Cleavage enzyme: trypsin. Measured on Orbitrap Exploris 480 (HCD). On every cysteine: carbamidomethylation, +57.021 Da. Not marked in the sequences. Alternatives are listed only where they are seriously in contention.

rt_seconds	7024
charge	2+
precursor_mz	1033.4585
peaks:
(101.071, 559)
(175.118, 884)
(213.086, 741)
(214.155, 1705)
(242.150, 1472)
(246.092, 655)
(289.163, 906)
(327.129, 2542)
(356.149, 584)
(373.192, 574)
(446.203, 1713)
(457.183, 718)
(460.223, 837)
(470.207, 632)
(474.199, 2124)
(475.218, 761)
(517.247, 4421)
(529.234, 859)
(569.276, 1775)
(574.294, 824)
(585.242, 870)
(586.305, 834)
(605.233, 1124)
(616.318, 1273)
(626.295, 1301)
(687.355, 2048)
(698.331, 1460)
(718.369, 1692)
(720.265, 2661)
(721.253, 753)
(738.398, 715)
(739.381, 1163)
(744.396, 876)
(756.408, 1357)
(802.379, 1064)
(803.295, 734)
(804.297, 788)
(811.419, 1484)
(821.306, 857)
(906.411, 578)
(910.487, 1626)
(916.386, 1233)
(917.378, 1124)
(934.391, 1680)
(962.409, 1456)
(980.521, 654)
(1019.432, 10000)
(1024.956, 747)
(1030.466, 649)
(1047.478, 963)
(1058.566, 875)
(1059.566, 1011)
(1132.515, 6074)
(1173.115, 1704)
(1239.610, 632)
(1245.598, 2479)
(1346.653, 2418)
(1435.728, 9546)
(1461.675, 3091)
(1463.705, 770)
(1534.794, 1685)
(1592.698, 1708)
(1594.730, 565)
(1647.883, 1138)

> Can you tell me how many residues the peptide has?
Residue count: 19.

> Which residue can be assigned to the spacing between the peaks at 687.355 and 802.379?
The gap comes to 115.024. The residue that fits is aspartate (D), residue mass 115.027.

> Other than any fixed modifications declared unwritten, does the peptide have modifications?
No, there is none to report.

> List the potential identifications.
* PDNFMDTLLGCDAVGGNNR: 0.99

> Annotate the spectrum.
175.118  y1
289.163  y2
460.223  y4
517.247  y5
616.318  y6
687.355  y7
802.379  y8
962.409  y9
1019.432  y10
1132.515  y11
1245.598  y12
1346.653  y13
1461.675  y14
1592.698  y15
213.086  b2
327.129  b3
474.199  b4
605.233  b5
720.265  b6
821.306  b7
934.391  b8
1047.478  b9
803.295  b7-H2O
916.386  b8-H2O
917.378  b8-NH3
1030.466  b9-NH3
446.203  a4

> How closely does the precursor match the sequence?
Expected m/z 1033.4569; deviation +1.5 ppm.

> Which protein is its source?
Dipeptide binding component of ABC transporter (dppA, Q1ML81, Rhizobium johnstonii), residues 436 to 454; number of other genes with the same peptide: 15.